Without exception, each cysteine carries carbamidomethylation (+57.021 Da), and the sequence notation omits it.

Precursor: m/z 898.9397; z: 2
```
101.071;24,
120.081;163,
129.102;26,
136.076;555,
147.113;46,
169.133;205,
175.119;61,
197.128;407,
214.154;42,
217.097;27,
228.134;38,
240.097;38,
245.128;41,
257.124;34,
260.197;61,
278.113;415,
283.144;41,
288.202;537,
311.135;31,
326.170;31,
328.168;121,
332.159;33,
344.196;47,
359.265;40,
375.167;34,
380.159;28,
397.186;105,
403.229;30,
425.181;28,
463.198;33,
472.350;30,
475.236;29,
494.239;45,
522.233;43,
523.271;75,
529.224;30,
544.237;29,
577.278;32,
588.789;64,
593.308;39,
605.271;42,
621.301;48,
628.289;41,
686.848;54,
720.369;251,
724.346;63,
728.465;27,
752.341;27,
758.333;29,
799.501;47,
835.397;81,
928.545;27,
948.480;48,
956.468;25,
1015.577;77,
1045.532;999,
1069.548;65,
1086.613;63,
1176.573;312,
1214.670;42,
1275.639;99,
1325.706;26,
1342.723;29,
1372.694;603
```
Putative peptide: GGYFPVMPIDSMVDLR (confident)
Molecular formula: C81H125N19O23S2; Calculated mass: 1795.8637 Da; Mass error: +0.6 ppm; Intensity explained: 82%; Bonds covered: 11 of 15; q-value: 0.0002; Neutral mass: 1795.865 Da
Fragment ions: 175.119: y1, 288.202: y2, 403.229: y3, 720.369: y6, 835.397: y7, 948.480: y8, 1045.532: y9, 523.271: y9++, 1176.573: y10, 588.789: y10++, 1275.639: y11, 1372.694: y12, 686.848: y12++, 278.113: b3, 425.181: b4, 522.233: b5, 621.301: b6, 752.341: b7, 397.186: a4, 494.239: a5, 593.308: a6, 724.346: a7, 169.133: int PV-CO, 197.128: int PV, 245.128: int FP, 326.170: int PID, 328.168: int PVM, 344.196: int FPV, 475.236: int FPVM, 120.081: Imm-F, 136.076: Imm-Y

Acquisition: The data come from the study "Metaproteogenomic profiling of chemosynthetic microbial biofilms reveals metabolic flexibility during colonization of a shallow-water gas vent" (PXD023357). Proteins extracted in Laemmli buffer with DTT, sonication, 95 °C, then urea; SDS-PAGE in-gel tryptic digest; label-free nanoLC-MS/MS on C18 with Q Exactive HF, data-dependent top-20 HCD; X!Tandem search against metagenomes. The peptides result from digestion with trypsin.